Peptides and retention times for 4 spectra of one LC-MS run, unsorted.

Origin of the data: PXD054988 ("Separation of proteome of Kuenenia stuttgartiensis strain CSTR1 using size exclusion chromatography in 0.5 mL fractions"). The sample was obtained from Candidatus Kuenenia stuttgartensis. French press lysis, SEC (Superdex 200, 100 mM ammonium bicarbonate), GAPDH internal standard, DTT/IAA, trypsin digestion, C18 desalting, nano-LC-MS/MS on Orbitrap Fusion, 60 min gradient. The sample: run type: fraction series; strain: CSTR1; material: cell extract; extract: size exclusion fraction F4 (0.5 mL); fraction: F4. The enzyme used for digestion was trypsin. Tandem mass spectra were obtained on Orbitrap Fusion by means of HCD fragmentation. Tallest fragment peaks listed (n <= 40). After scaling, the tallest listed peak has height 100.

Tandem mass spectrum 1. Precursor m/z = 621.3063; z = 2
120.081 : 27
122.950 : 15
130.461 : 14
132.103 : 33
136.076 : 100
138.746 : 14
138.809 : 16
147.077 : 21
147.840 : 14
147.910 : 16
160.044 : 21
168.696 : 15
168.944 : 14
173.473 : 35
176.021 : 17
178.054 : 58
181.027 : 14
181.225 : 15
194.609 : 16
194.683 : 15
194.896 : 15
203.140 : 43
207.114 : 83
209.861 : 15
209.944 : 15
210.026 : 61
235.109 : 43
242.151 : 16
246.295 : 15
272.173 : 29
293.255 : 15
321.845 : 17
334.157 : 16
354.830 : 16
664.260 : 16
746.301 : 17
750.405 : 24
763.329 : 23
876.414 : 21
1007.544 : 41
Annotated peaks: 136.076 [imm Y], 207.114 [a2], 203.140 [y2], 235.109 [b2], 132.103 [y1], 120.081 [imm F], 763.329 [b7], 876.414 [b8], 746.301 [b7-NH3], 664.260 [b6]
Possible identities:
1. FSGNEEVIYAL - confident
Elution time: 31.2 minutes

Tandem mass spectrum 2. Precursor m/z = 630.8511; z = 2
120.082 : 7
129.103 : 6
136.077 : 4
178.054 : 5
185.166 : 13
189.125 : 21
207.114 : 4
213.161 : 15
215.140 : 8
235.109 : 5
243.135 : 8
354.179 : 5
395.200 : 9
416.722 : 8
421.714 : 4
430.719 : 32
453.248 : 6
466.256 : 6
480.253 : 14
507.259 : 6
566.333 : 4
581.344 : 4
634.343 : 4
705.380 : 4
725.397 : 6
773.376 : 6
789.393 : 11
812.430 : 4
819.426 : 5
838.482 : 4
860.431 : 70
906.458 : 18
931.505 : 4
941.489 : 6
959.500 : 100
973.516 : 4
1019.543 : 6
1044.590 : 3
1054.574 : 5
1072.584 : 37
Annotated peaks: 959.500 [b10], 860.431 [b9], 1072.584 [b11], 430.719 [b9²⁺], 189.125 [y2], 213.161 [int(VL)], 480.253 [b10²⁺], 185.166 [int(VL-CO)], 789.393 [b8], 395.200 [b8²⁺], 120.082 [imm F], 507.259 [b5], 453.248 [int(PNAAV)], 941.489 [b10-H2O], 235.109 [b2], 1054.574 [b11-H2O], 354.179 [int(PNAA)], 421.714 [b9-H2O²⁺], 931.505 [a10], 566.333 [int(PNAAVL)], 207.114 [a2], 1044.590 [a11]
Possible identities:
1. FSGSKPNAAVLVA - confident
Elution time: 21.5 minutes

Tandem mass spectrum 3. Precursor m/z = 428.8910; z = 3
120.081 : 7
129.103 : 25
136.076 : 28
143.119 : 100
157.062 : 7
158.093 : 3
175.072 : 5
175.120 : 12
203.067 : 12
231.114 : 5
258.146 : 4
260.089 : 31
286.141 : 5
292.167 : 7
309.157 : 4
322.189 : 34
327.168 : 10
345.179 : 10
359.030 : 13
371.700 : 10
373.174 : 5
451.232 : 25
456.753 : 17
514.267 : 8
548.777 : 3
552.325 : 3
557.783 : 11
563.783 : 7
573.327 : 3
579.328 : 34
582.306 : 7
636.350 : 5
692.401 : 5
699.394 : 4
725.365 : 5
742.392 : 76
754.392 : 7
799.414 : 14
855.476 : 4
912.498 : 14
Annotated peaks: 143.119 [a1], 742.392 [y5], 322.189 [y2], 579.328 [y4], 260.089 [int(SDG)], 136.076 [imm Y], 451.232 [y3], 456.753 [y7²⁺], 912.498 [y7], 203.067 [int(SD)], 175.120 [y1], 557.783 [y9²⁺], 345.179 [a3], 371.700 [y5²⁺], 514.267 [y8²⁺], 120.081 [imm F], 292.167 [int(YK)], 286.141 [int(DGI)], 175.072 [int(SD-CO)], 725.365 [y5-NH3], 373.174 [b3], 258.146 [b2], 855.476 [y6], 548.777 [y9-H2O²⁺], 158.093 [y1-NH3]
Possible identities:
1. (+57.02)-ISDGIYKEFR - fairly confident
Elution time: 24.3 minutes

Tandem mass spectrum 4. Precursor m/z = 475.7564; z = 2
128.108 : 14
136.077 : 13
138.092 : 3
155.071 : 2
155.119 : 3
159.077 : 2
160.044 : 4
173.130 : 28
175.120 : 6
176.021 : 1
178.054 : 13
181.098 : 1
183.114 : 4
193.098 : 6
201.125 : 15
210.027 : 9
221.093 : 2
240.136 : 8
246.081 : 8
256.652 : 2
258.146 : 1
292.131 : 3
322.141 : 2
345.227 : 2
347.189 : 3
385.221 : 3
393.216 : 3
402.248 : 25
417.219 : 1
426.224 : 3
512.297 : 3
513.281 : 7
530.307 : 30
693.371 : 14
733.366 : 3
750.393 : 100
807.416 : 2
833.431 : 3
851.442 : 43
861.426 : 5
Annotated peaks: 750.393 [y7], 851.442 [y8], 530.307 [y5], 173.130 [a2], 402.248 [y4], 201.125 [b2], 693.371 [y6], 136.077 [imm Y], 240.136 [b3-H2O], 513.281 [y5-NH3], 175.120 [y1], 193.098 [int(GY-CO)], 183.114 [b2-H2O], 385.221 [y4-NH3], 733.366 [y7-NH3], 426.224 [y8²⁺], 833.431 [y8-H2O], 347.189 [y6²⁺], 292.131 [int(YQ)], 322.141 [int(TGY)], 159.077 [int(TG)], 345.227 [y3], 221.093 [int(GY)], 417.219 [y8-H2O²⁺], 258.146 [b3]
Possible identities:
1. VTGYQGGLR - confident
Elution time: 15.7 minutes